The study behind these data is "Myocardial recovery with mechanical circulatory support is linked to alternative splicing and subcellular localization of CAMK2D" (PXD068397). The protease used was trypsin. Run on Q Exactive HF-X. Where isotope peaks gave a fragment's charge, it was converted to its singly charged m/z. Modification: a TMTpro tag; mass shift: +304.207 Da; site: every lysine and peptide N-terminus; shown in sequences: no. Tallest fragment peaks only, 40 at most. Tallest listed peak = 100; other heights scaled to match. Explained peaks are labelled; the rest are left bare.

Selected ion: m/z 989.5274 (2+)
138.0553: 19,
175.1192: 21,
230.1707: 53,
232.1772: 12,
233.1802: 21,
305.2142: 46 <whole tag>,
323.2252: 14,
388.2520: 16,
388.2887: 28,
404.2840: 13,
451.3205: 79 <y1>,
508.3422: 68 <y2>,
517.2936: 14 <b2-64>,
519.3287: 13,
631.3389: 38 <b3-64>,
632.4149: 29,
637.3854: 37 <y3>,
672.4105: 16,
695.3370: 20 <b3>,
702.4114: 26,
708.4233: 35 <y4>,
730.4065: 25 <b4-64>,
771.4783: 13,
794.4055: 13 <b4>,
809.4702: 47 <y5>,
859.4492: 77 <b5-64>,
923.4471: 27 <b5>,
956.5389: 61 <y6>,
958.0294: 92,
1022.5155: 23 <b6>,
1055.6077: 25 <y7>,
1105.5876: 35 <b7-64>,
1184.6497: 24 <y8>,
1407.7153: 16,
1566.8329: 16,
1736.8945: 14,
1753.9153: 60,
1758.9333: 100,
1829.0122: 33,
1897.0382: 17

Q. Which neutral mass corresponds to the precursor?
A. A neutral mass of 1977.040 Da follows from (m/z − 1.00728) × 2.

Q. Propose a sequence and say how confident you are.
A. M[Oxidation]ENVEVFTAEGK [almost certain]

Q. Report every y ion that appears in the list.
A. y1, y2, y3, y4, y5, y6, y7 and y8.